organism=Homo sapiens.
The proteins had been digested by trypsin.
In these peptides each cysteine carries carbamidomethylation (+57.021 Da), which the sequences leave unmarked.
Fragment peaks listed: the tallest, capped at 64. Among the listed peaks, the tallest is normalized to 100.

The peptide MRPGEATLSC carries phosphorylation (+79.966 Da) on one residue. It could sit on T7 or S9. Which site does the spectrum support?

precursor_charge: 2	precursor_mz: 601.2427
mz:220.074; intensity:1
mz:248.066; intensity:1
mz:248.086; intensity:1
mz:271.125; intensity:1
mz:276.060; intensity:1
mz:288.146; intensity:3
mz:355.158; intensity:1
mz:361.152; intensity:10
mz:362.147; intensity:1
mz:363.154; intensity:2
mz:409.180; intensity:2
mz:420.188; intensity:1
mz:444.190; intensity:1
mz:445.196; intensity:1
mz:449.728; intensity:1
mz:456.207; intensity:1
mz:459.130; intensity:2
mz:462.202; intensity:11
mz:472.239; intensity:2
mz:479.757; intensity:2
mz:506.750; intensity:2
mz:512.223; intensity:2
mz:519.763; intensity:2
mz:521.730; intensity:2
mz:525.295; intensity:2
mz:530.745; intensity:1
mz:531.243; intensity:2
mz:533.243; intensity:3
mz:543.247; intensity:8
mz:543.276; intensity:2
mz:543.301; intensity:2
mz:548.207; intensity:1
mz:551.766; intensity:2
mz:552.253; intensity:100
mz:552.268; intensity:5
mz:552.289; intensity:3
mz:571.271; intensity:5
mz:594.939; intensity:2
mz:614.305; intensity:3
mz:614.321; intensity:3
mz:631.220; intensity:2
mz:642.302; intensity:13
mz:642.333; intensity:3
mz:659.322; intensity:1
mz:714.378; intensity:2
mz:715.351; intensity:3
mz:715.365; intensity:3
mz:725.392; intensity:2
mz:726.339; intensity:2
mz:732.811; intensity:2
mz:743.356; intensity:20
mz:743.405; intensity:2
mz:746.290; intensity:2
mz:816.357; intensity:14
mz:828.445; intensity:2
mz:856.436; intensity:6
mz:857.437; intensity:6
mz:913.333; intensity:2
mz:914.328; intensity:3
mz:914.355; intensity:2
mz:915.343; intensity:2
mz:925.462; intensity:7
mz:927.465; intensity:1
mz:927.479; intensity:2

When tested against y3 at 459.130, b7 at 743.356 and b8 at 856.436, the placement at S9 holds and the placement at T7 does not. Localized to S9: MRPGEATLS(ph)C.

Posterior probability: 99%
Marked peaks:
248.07 → y2-98
271.13 → b2-17
288.15 → b2
361.15 → y3-98
456.21 → int PGEAT
459.13 → y3
462.20 → y4-98
512.22 → b9^2
533.24 → y5-98
543.28 → a5
552.25 → precursor-98^2
571.27 → b5
614.31 → a6
631.22 → y5
642.30 → b6
743.36 → b7
816.36 → y8-98
828.45 → a8
856.44 → b8
857.44 → b8 iso1
914.33 → y8
925.46 → b9-98